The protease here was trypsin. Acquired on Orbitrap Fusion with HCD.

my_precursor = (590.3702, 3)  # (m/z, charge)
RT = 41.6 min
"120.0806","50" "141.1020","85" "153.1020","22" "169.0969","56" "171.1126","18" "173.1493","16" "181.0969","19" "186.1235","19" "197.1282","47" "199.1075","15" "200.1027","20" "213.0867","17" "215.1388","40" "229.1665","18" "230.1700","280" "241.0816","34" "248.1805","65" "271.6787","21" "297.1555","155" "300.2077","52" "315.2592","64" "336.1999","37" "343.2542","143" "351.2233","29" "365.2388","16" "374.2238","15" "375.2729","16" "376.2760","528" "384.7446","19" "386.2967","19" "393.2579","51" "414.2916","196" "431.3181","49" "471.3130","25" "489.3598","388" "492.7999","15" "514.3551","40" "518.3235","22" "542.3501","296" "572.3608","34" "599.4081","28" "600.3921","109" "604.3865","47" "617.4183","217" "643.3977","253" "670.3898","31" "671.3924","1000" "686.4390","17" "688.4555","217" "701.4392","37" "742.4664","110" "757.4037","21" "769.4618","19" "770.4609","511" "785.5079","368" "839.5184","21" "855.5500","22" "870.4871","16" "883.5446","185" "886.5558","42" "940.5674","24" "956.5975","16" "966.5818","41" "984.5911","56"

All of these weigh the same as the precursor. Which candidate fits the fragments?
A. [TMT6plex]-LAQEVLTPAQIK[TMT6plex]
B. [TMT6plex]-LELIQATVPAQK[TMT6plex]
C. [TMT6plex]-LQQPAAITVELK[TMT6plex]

A. Match counts for b and y ions: 14 for A, 2 for B and 4 for C.

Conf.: secure, 99%
What each peak is: b4 = 671.3924, y1 = 376.2760, b5 = 770.4609, y2 = 489.3598, y5 = 785.5079, b3 = 542.3501, whole tag = 230.1700, a4 = 643.3977, y3 = 617.4183, y4 = 688.4555, b2 = 414.2916, b6 = 883.5446, int. PAQ = 297.1555, b1 = 343.2542, a5 = 742.4664, y3-NH3 = 600.3921, int. PA-CO = 141.1020, a1 = 315.2592, int. PA = 169.0969, b7 = 984.5911, y5 2+ = 393.2579, int. LT-H2O = 197.1282, y6 = 886.5558, b7-H2O = 966.5818, a3 = 514.3551, int. LT = 215.1388, y3-H2O = 599.4081, a6 = 855.5500, int. AQ = 200.1027, a2 = 386.2967, y5-NH3 2+ = 384.7446, int. TP-H2O = 181.0969, int. TP-CO = 171.1126, a7 = 956.5975, int. TP = 199.1075